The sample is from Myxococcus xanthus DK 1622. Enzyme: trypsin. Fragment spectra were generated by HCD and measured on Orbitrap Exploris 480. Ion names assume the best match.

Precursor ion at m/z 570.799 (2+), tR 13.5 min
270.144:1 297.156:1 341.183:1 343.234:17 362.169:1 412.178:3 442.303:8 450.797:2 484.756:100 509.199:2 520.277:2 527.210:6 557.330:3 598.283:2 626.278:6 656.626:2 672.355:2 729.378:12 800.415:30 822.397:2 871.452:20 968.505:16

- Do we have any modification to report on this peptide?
  The answer is no.

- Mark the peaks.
  343.234  y3 +PVK
442.303  y4 +V
557.330  y5 +D
672.355  y6 +D
729.378  y7 +G
800.415  y8 +A
871.452  y9 +A
968.505  y10 +P
484.756  y10²⁺
520.277  y11²⁺ +A
270.144  b3 +TAP
341.183  b4 +A
297.156  internal PAAG
527.210  internal PAAGDD

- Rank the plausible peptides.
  {"TAPAAGDDVPVK": "99%"}

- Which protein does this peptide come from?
  Alkaline phosphatase (MXAN_1389, Q1DCH7), residues 160 to 171.

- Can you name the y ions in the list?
  y3, y4, y5, y6, y7, y8, y9, y10 and y11.

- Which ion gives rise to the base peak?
  What appears at m/z 484.756 is y10²⁺, namely the last 10 residues (PAAGDDVPVK), charge 2+.

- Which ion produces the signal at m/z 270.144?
  m/z 270.144 represents b3, namely the first 3 residues (TAP), charge 1+.